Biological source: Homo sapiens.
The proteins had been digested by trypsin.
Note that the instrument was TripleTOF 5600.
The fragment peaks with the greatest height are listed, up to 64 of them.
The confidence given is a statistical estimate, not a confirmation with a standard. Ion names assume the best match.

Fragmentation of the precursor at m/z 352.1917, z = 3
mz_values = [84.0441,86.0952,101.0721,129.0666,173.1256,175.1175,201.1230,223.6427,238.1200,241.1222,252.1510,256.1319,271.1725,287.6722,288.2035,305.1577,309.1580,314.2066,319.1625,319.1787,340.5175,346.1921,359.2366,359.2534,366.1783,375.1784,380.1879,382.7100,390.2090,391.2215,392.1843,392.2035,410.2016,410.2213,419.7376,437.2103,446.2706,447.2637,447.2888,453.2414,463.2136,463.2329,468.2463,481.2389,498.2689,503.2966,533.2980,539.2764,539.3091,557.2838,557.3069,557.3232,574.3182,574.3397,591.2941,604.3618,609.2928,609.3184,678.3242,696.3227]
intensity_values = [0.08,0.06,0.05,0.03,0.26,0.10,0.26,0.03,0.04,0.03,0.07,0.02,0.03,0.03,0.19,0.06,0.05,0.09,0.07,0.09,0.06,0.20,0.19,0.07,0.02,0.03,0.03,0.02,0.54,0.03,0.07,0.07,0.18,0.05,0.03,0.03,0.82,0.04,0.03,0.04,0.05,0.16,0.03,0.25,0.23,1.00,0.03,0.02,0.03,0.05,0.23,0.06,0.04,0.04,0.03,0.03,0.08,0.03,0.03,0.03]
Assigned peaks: {"175.1175": "y1 +R", "288.2035": "y2 +L", "359.2366": "y3 +A", "446.2706": "y4 +S", "223.6427": "y4++", "574.3397": "y5 +Q", "287.6722": "y5++", "256.1319": "b3 +TPG", "410.2016": "b5 +PG", "481.2389": "b6 +A", "609.2928": "b7 +Q", "696.3227": "b8 +S", "271.1725": "y2-NH3", "557.3069": "y5-NH3", "391.2215": "y8-H2O++", "419.7376": "y9-H2O++", "238.1200": "b3-H2O", "463.2329": "b6-H2O", "591.2941": "b7-H2O", "678.3242": "b8-H2O", "453.2414": "a6", "346.1921": "parent-H2O+++", "129.0666": "GA internal", "84.0441": "immonium Q-NH3", "86.0952": "immonium L/I", "101.0721": "immonium Q"}
Match: TPGPGAQSALR
ID confidence: 99%
Mods: none
Calculated monoisotopic mass: 1053.5567 Da
Intensity explained: 45%
Protein's organism: Homo sapiens
Observed mass: 1053.553 Da
Stretches of unproven order: T1-G3, P4-G5